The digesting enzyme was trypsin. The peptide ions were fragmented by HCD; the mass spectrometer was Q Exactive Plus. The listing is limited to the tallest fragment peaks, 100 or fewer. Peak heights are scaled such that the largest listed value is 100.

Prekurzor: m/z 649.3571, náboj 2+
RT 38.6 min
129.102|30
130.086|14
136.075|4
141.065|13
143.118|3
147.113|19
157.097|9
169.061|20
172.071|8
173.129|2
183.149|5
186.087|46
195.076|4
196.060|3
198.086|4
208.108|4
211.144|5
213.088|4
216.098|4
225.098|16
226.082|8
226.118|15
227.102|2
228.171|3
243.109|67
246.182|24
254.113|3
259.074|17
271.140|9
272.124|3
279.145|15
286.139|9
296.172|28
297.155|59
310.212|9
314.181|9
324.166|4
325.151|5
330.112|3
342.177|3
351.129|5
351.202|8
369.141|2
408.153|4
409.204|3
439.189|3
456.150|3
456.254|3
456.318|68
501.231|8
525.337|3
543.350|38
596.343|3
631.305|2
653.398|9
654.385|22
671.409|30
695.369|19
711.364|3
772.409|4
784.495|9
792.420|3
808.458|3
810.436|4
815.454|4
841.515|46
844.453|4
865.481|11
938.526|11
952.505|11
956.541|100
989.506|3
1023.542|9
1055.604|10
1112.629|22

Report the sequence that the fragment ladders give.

Neutral mass 1296.700 Da (precursor m/z 649.3571, 2+).

y series read C-terminus first; origin at water plus a proton (19.018):
y1 147.113: +128.095 = K
y2 246.182: +99.069 = V
y4 456.318: +210.136 = tentatively L/I + P, order unknown
y5 543.350: +87.032 = S
y6 671.409: +128.059 = Q
y7 784.495: +113.086 = L/I
y8 841.515: +57.020 = G
y9 956.541: +115.026 = D
y10 1055.604: +99.063 = V
y11 1112.629: +57.025 = G
Whole peptide (MH+) minus the last y ion: 185.08 = tentatively A + N, or G + Q, order unknown

b ions read from the N-terminal end; the starting point is a proton (1.007):
b2 186.087: +185.080 = tentatively A + N, or G + Q, order unknown
b3 243.109: +57.022 = G
b4 342.177: +99.068 = V

Together the steps give {185.080}GVDGLQS{210.136}VK, with each open stretch written as its mass. L stands for leucine or isoleucine, which have the same mass.

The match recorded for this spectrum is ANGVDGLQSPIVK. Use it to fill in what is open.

AN weighs 185.080, for the gap of 185.080.
PI weighs 210.137, for the gap of 210.136.
Its calculated mass is 1296.704 Da, and the precursor gives 1296.700.

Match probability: 99%
Peak annotations: 129.102 y1-H2O; 130.086 y1-NH3; 147.113 y1; 157.097 internal-GV; 169.061 b2-NH3; 172.071 internal-NG; 183.149 internal-PI-CO; 186.087 b2; 198.086 internal-QS-H2O; 211.144 internal-PI; 216.098 internal-QS; 225.098 b3-H2O; 226.082 b3-NH3; 228.171 y2-H2O; 243.109 b3; 246.182 y2; 271.140 internal-NGV; 272.124 internal-GVD; 286.139 internal-DGL; 310.212 internal-PIV; 314.181 a4; 324.166 b4-H2O; 325.151 b4-NH3; 342.177 b4; 439.189 b5-H2O; 456.318 y4; 525.337 y5-H2O; 543.350 y5; 653.398 y6-H2O; 654.385 y6-NH3; 671.409 y6; 784.495 y7; 841.515 y8; 938.526 y9-H2O; 956.541 y9; 1055.604 y10; 1112.629 y11